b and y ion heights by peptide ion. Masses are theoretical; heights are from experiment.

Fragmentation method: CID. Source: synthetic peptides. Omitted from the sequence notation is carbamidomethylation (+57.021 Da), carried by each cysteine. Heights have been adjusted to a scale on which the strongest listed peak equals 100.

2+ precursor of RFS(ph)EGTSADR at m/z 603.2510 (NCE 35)
```
    735.327 100 [y7]
    1031.383 68 [b9]
    304.177 60 [b2]
    902.325 50 [y8]
    448.215 29 [y4]
    175.119 27 [y1]
    549.263 16 [y5]
    916.356 14 [b8]
    361.183 13 [y3]
    329.123 10 [b5^2+]
    606.284 10 [y6]
    657.239 10 [b5]
    471.175 8 [b3]
    290.146 7 [y2]
    525.200 7 [y9^2+]
    1049.394 6 [y9]
    758.287 4 [b6]
    458.682 2 [b8^2+]
```

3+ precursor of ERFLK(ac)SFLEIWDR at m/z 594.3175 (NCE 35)
```
    476.225 100 [y3]
    532.300 80 [b8^2+]
    718.352 64 [y5]
    653.364 44 [b10^2+]
    831.436 38 [y6]
    589.309 31 [y4]
    950.509 17 [b7]
    433.219 14 [b3]
    546.303 12 [b4]
    746.403 12 [b11^2+]
    803.441 12 [b6]
    533.272 11 [y8^2+]
    290.146 9 [y2]
    978.504 9 [y7]
    359.680 8 [y5^2+]
    416.222 8 [y6^2+]
    402.224 7 [b6^2+]
    489.756 7 [y7^2+]
    716.409 7 [b5]
    748.401 7 [y11^2+]
    286.151 5 [b2]
    1063.594 5 [b8]
    1065.536 5 [y8]
    175.119 4 [y1]
    295.158 4 [y4^2+]
    358.708 4 [b5^2+]
    1192.636 3 [b9]
    238.616 2 [y3^2+]
    826.451 2 [y12^2+]
    618.325 1 [y9^2+]
```

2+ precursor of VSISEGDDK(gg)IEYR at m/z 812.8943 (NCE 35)
```
    1109.522 100 [y8]
    719.844 97 [y11^2+]
    663.302 82 [y10^2+]
    467.225 50 [y3]
    1325.597 43 [y10]
    803.342 39 [b8]
    580.309 38 [y4]
    763.360 37 [y12^2+]
    338.182 36 [y2]
    937.474 32 [y6]
    1238.565 31 [y9]
    822.447 30 [y5]
    1158.564 30 [b10]
    1287.606 24 [b11]
    1052.501 21 [y7]
    1045.480 12 [b9]
    619.786 10 [y9^2+]
    555.265 9 [y8^2+]
    688.315 8 [b7]
    1450.670 8 [b12]
    387.224 5 [b4]
    516.266 5 [b5]
    725.838 4 [b12^2+]
    1438.681 3 [y11]
    469.241 2 [y6^2+]
    573.288 2 [b6]
    644.307 1 [b11^2+]
```

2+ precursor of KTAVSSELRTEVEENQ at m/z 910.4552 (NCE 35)
```
    837.421 100 [b15^2+]
    846.408 49 [y15^2+]
    1301.706 44 [b12]
    780.399 42 [b14^2+]
    1420.655 33 [y12]
    1202.638 29 [b11]
    1117.548 28 [y9]
    1430.749 26 [b13]
    715.878 19 [b13^2+]
    1559.791 19 [b14]
    972.547 17 [b9]
    1004.464 17 [y8]
    1333.623 16 [y11]
    703.362 13 [b7]
    1590.761 12 [y14]
    1691.808 11 [y15]
    651.357 10 [b12^2+]
    816.446 10 [b8]
    1073.595 10 [b10]
    1246.591 10 [y10]
    848.363 9 [y7]
    618.273 8 [y5]
    1519.724 8 [y13]
    1673.834 7 [b15]
    400.255 5 [b4]
    487.287 5 [b5]
    519.205 5 [y4]
    667.315 5 [y11^2+]
    747.316 5 [y6]
    390.162 3 [y3]
    601.822 3 [b11^2+]
    795.884 3 [y14^2+]
    261.119 2 [y2]
    486.777 2 [b9^2+]
    574.320 2 [b6]
    710.831 2 [y12^2+]
    760.365 2 [y13^2+]
    301.187 1 [b3]
    537.301 1 [b10^2+]
    559.278 1 [y9^2+]
```

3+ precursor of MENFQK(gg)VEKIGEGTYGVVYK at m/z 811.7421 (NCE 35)
```
    1072.531 100 [y10]
    774.380 85 [b12^2+]
    802.891 78 [b13^2+]
    681.348 76 [b10^2+]
    1087.068 66 [y18^2+]
    886.467 62 [y8]
    709.858 55 [b11^2+]
    771.414 38 [y14^2+]
    1012.991 33 [b17^2+]
    1015.509 33 [y9]
    657.359 32 [y12^2+]
    728.398 29 [y6]
    892.398 29 [b6]
    956.512 26 [y16^2+]
    624.806 25 [b9^2+]
    721.880 24 [y13^2+]
    1120.509 24 [b8]
    565.334 23 [y5]
    1185.615 23 [y11]
    1062.525 19 [b18^2+]
    1144.057 19 [b19^2+]
    829.445 18 [y7]
    650.260 17 [b5]
    991.467 16 [b7]
    1151.589 16 [y19^2+]
    853.414 15 [b14^2+]
    310.176 14 [y2]
    261.090 13 [b2]
    1030.047 13 [y17^2+]
    409.245 12 [y3]
    934.946 12 [b15^2+]
    375.133 11 [b3]
    522.202 10 [b4]
    593.311 10 [y11^2+]
    364.703 8 [y6^2+]
    508.313 7 [y4]
    963.457 7 [b16^2+]
    1248.604 6 [b9]
    560.758 5 [b8^2+]
    443.737 4 [y8^2+]
    1361.688 4 [b10]
    1313.710 3 [y12]
    283.171 2 [y5^2+]
    415.226 2 [y7^2+]
    446.703 2 [b6^2+]
    496.237 2 [b7^2+]
    1418.710 1 [b11]
```

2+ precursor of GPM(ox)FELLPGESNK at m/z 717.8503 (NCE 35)
```
    631.305 100 [y6]
    804.396 66 [b7]
    744.389 26 [y7]
    691.312 19 [b6]
    857.473 15 [y8]
    1133.584 9 [y10]
    578.228 6 [b5]
    986.515 6 [y9]
    1087.513 6 [b10]
    689.340 5 [y12^2+]
    348.188 4 [y3]
    534.252 4 [y5]
    449.185 3 [b4]
    640.813 3 [y11^2+]
    901.449 3 [b8]
    302.117 1 [b3]
    1280.619 1 [y11]
    1288.588 1 [b12]
```